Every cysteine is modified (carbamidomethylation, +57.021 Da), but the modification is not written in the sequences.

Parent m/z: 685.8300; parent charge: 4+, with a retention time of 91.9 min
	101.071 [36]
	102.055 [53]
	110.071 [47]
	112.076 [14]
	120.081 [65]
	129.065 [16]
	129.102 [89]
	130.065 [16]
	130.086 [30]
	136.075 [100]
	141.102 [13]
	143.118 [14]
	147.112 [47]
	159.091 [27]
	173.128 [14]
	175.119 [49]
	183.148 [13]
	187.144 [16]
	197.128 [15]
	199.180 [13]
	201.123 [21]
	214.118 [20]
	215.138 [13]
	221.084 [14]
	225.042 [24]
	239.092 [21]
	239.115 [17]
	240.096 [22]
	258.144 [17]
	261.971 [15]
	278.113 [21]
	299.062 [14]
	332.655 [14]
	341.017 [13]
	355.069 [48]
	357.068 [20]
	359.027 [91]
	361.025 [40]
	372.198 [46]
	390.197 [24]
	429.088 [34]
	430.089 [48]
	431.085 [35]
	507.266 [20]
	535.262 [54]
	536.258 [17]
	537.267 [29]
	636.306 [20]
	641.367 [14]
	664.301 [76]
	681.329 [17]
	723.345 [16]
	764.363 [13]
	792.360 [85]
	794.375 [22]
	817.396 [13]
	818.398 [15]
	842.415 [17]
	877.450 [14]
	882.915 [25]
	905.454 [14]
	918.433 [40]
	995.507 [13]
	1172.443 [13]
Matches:
* RSQYEQLAEQNRKDAEAWFNEK, very strong
Modified residues: none; Formula: C118H178N36O40; Theoretical neutral mass: 2739.3001 Da; Precursor mass error: -3.4 ppm; Protein's organism: Homo sapiens; Order taken from the database: R1-Q3, Q10-E16, N20-E21
Ion assignments: 101.07 -> immonium Q, 102.06 -> immonium E, 120.08 -> immonium F, 129.10 -> y1-H2O, 130.09 -> y1-NH3, 136.08 -> immonium Y, 147.11 -> y1, 159.09 -> immonium W, 258.14 -> y2-H2O, 332.66 -> b5(2+), 372.20 -> b3, 390.20 -> y3, 507.27 -> a4, 535.26 -> b4, 537.27 -> y4, 636.31 -> a5, 664.30 -> b5, 681.33 -> parent-H2O(4+), 723.35 -> y5, 764.36 -> a6, 792.36 -> b6, 794.38 -> y6, 818.40 -> y13(2+), 877.45 -> a7, 882.92 -> y14(2+), 905.45 -> b7, 918.43 -> y15(2+)

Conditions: The sample was sourced from Homo sapiens. Recorded for this sample: material: peripheral blood mononuclear cells; treatment: inflammatory stimulation; extract: nuclear proteins; method: Q Exactive LC-MS/MS. Fragmented using HCD.